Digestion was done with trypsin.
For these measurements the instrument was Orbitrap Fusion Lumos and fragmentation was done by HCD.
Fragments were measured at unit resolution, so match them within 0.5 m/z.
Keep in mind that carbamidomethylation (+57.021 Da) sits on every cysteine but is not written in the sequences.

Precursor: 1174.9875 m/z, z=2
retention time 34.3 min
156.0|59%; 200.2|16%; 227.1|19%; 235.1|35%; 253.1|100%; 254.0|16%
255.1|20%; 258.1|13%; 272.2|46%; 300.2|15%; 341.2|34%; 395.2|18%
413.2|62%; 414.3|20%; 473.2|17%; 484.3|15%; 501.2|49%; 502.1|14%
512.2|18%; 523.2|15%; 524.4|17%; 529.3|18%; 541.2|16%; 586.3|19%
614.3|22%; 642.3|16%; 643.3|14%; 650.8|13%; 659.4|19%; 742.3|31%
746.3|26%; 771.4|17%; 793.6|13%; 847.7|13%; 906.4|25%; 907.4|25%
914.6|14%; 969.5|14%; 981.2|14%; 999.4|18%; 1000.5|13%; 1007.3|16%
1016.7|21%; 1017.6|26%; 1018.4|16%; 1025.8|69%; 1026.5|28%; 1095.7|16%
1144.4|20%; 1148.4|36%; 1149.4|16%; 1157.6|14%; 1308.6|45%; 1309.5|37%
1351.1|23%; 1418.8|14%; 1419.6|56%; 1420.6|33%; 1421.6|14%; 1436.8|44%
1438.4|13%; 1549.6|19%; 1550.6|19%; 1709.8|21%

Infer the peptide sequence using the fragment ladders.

Taking the precursor at m/z 1174.9875 with its charge of 2+, we get a neutral mass of 2347.960 Da.

For the y series, read from the C-terminus and start from water plus a proton (19.018):
y1 156.0: +137.0 = H
y2 253.1: +97.1 = P
y3 413.2: +160.1 = C(+57.02)
y4 512.2: +99.0 = V
y5 659.4: +147.2 = F
y6 746.3: +86.9 = S
y7 906.4: +160.1 = C(+57.02)
y9 1148.4: +242.0 = a gap consistent with E + L/I, or K/Q + N
y10 1308.6: +160.2 = C(+57.02)
y11 1436.8: +128.2 = K/Q
y12 1549.6: +112.8 = L/I
y13 1709.8: +160.2 = C(+57.02)
Intact peptide (MH+) less the final y ion: 639.2 = a gap of unknown composition

These singly charged ions give only part of the sequence: {639.2}CL(K/Q)C{242.0}CSFVCPH. L stands for leucine or isoleucine, which have the same mass.

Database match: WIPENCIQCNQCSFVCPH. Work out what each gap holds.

WIPEN accounts for the 639.2 gap (calc. 639.302).
NQ accounts for the 242.0 gap (calc. 242.102).
The peptide's calculated mass is 2347.959 Da.

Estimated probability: 99%
Ions assigned:
* 156.0 = y1
* 235.1 = y2-H2O
* 253.1 = y2
* 272.2 = a2
* 300.2 = b2
* 395.2 = y3-H2O
* 413.2 = y3
* 414.3 = y3 13C
* 512.2 = y4
* 659.4 = y5
* 746.3 = y6
* 906.4 = y7
* 1025.8 = y16++
* 1148.4 = y9
* 1149.4 = y9 13C
* 1308.6 = y10
* 1309.5 = y10 13C
* 1436.8 = y11
* 1549.6 = y12
* 1550.6 = y12 13C
* 1709.8 = y13